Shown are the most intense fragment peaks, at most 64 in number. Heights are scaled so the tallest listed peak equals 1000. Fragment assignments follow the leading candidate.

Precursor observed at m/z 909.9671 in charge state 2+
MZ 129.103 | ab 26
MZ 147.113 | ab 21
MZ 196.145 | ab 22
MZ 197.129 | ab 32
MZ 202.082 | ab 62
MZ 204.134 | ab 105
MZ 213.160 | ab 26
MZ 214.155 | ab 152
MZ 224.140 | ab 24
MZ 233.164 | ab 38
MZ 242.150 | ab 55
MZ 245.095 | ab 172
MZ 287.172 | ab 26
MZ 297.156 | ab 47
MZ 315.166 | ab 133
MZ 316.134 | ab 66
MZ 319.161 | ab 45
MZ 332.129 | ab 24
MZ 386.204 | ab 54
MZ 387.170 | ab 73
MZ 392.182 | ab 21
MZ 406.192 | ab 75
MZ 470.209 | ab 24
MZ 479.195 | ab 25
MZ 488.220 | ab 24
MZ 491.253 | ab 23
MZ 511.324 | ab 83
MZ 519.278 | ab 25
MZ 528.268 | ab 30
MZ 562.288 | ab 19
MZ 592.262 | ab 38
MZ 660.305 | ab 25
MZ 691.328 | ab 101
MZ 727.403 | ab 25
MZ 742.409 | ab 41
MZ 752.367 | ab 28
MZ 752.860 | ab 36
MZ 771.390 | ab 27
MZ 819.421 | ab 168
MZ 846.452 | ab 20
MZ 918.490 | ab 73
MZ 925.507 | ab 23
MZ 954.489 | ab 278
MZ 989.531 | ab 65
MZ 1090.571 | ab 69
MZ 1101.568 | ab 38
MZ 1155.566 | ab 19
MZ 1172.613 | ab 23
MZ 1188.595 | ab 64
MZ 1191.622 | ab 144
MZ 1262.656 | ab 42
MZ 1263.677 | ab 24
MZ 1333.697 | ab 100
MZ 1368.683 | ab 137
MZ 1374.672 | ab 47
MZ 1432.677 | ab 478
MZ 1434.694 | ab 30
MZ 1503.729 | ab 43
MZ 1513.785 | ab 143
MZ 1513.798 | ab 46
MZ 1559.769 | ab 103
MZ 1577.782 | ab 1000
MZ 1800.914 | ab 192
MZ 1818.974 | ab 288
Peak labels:
147.11: y1
204.13: y2
319.16: y3
406.19: y4
519.28: y5
819.42: y9
918.49: y10
989.53: y11
1090.57: y12
1191.62: y13
1262.66: y14
1333.70: y15
1577.78: y17
242.15: b2
129.10: y1-H2O
1513.79: y17-CH4SO
1559.77: y17-H2O
224.14: b2-H2O
214.16: a2
245.10: int. PM[Oxidation]
316.13: int. PM[Oxidation]A
387.17: int. PM[Oxidation]AA
488.22: int. PM[Oxidation]AAT
Possible identities:
1. QIPM[Oxidation]AATTAVGATALSN[Deamidated]GK: 0.95
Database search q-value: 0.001; Precursor neutral mass: 1817.920 Da

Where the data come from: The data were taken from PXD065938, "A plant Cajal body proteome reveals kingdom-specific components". The sample comes from Nicotiana benthamiana. Conditions of this sample: material: leaf nuclear fractions and isolated Cajal bodies; extract: fluorescence-activated sorted nuclei and particles, crosslink reversed; method: label-free, Orbitrap Exploris 480, top20 HCD; pooled peak list. The protease here was trypsin. Multiply charged fragments may be listed at their singly charged m/z, since the data were charge-deconvoluted.